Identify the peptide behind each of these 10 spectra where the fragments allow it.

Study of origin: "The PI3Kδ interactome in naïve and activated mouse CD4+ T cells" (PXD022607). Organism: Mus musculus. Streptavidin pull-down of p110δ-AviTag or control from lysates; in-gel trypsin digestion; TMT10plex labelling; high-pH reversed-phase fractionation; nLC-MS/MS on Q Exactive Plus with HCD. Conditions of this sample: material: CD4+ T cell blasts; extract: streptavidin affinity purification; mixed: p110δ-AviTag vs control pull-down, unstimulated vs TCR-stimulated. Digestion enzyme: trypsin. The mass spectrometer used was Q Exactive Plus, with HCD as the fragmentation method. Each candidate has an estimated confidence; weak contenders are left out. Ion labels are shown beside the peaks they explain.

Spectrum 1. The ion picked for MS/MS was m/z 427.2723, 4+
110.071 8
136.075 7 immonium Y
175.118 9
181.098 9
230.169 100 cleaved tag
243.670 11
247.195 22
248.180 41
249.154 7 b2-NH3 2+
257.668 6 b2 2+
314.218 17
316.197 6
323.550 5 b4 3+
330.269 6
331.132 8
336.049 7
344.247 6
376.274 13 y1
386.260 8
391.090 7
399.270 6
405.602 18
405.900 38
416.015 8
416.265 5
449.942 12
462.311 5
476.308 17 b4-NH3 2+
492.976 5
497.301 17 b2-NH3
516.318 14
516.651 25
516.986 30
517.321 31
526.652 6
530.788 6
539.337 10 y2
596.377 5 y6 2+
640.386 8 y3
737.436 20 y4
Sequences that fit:
- (tmt)-RQPK(tmt)PTYK(tmt) picked at isotope +1 - 99%
Protein: Probable JmjC domain-containing histone demethylation protein 2C (Jmjd1c, Q69ZK6)
Protein positions: 1455-1462
Organism: Mus musculus

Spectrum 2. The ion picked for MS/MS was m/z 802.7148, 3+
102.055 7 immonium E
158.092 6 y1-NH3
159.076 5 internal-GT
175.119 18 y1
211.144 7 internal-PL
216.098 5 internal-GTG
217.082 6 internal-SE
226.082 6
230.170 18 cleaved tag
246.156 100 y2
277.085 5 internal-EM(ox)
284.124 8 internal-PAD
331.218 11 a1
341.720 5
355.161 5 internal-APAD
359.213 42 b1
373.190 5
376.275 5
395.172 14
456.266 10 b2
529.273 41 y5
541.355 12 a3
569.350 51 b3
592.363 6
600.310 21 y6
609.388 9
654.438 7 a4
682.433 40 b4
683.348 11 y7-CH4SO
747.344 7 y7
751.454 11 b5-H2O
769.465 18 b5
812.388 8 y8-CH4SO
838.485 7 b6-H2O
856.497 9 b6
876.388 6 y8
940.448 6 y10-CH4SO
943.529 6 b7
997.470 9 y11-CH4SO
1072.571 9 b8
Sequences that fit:
- (tmt)-EPLLSSSEN(deam)GTGGAEM(ox)APADAR - 50%
- (tmt)-EPLLSSSENGTGGAEM(ox)APADAR picked at isotope +1 - 40%
Protein: Rho guanine nucleotide exchange factor 1 (Arhgef1, Q61210)
Protein positions: 781-802
Organism: Mus musculus

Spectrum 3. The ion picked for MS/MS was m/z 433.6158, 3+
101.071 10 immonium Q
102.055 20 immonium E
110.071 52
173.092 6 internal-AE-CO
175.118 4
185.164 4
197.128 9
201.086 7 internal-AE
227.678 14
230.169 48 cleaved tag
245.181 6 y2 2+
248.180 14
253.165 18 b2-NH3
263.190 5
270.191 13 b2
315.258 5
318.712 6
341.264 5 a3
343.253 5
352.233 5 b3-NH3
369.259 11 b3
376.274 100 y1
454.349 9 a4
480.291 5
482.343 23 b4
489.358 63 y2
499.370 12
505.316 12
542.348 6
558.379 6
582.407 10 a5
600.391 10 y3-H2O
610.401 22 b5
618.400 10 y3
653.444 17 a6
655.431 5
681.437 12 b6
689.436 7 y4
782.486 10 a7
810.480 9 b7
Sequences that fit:
- LRVLQAELK(tmt) - 99%
Protein: Acetyl-CoA carboxylase 1 (Acaca, Q5SWU9)
Protein positions: 1505-1513
Organism: Mus musculus

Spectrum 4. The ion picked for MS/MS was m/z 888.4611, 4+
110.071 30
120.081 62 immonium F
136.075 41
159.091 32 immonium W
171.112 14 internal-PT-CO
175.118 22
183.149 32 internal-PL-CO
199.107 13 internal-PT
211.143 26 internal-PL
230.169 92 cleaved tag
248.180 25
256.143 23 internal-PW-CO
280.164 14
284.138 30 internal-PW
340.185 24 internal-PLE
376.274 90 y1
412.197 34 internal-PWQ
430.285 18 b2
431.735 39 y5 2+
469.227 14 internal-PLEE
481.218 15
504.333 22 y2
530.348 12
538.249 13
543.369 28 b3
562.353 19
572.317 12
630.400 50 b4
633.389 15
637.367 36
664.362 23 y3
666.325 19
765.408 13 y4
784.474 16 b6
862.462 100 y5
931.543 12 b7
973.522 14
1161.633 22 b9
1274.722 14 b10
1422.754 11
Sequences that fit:
- (tmt)-TVISPGFTEIM(ox)PWQSVPLEESLPTC(cam)QK(tmt) picked at isotope +2 - 60%
- (tmt)-TVISPGFTEIMPW(ox)QSVPLEESLPTC(cam)QK(tmt) picked at isotope +2 - 15%
- (tmt)-TVISPGFTEIM(ox)PWQ(deam)SVPLEESLPTC(cam)QK(tmt) picked at isotope +1 - 10%
Protein: DNA topoisomerase 3-beta-1 (Top3b, Q9Z321)
Protein positions: 446-472
Organism: Mus musculus

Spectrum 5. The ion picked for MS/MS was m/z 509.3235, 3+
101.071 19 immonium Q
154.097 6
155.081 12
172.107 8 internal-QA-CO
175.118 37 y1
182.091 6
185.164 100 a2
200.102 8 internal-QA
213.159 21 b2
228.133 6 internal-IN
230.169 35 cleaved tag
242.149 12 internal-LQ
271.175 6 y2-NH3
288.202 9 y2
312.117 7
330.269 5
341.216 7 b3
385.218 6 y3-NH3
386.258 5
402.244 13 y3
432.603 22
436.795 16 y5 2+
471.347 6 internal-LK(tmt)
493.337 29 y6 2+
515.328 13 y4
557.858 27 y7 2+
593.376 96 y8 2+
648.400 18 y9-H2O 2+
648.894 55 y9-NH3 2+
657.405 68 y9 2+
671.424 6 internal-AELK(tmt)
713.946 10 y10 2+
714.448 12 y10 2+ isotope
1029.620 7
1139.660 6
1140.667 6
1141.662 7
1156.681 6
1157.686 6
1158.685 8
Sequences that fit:
- VLQAELK(tmt)INIR - 99%
Protein: Acetyl-CoA carboxylase 1 (Acaca, Q5SWU9)
Protein positions: 1507-1517
Organism: Mus musculus

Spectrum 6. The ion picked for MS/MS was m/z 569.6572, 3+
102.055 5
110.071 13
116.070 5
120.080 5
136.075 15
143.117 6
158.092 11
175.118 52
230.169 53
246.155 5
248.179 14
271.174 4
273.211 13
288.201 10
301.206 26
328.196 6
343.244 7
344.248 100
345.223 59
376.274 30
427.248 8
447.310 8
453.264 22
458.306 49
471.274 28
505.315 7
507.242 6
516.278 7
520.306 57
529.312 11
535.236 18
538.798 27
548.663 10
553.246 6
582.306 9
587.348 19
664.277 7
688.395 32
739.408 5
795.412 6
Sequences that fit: none found

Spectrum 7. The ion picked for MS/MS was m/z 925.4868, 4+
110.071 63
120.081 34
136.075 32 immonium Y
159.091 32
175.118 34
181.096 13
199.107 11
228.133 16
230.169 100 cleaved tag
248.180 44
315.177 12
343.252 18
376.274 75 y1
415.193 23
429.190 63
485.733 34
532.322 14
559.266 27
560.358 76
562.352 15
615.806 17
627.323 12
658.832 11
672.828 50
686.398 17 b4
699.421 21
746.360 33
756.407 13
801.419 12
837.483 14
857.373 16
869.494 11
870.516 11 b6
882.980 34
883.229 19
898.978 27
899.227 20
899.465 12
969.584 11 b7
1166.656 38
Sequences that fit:
- (tmt)-NITQIAVVM(ox)GSC(cam)TAGGAYVPAMADENIIVQK(tmt) picked at isotope +3 - 25%
- (tmt)-NITQIAVVMGSC(cam)TAGGAYVPAM(ox)ADENIIVQK(tmt) picked at isotope +3 - 15%
- (tmt)-QEM(ox)ERNEIPFLC(cam)HSSTDYAK(tmt)ILWK(tmt) - 15%

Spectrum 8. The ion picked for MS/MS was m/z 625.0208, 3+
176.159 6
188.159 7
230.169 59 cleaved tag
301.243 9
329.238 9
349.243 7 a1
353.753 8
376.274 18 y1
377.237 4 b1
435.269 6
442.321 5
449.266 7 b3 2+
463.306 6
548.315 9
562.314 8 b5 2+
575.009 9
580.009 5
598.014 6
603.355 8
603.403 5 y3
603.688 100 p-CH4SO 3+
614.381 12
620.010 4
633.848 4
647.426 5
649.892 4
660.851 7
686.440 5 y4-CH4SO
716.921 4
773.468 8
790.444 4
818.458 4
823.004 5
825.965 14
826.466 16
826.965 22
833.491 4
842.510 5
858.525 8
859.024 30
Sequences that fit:
- (tmt)-FK(tmt)M(diox)PEM(ox)NIK(tmt) - 40%

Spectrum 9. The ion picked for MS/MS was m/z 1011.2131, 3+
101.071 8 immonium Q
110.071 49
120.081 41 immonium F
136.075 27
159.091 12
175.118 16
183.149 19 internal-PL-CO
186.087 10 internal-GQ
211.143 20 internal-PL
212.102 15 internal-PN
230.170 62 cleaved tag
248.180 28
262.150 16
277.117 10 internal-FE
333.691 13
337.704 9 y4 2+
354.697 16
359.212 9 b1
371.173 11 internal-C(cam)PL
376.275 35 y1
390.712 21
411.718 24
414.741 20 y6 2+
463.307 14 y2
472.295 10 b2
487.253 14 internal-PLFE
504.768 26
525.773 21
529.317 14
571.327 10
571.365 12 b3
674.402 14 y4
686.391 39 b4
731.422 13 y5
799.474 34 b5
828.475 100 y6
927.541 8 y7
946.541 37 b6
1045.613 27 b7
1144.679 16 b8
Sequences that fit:
- (tmt)-ELVDIFVVGQQC(cam)PLFEVPGPNSK(tmt) picked at isotope +1 - 95%
Protein: Transcription initiation factor TFIID subunit 1 (Taf1, Q80UV9)
Protein positions: 796-818
Organism: Mus musculus

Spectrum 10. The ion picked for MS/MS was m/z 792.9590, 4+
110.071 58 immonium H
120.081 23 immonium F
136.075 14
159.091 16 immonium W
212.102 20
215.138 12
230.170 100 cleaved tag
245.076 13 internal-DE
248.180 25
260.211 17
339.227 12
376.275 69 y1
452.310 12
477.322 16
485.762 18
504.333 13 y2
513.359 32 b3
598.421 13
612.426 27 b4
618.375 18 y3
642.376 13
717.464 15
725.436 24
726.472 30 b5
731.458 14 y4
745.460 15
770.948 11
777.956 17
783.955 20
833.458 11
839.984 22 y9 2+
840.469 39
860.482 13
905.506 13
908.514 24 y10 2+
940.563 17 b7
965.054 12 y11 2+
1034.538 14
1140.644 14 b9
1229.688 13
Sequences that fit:
- (tmt)-LGIVNVDEAVLHFK(tmt)EWQLNQK(tmt) picked at isotope +1 - 99%
Protein: Phosphoinositide 3-kinase adapter protein 1 (Pik3ap1, Q9EQ32)
Protein positions: 617-637
Organism: Mus musculus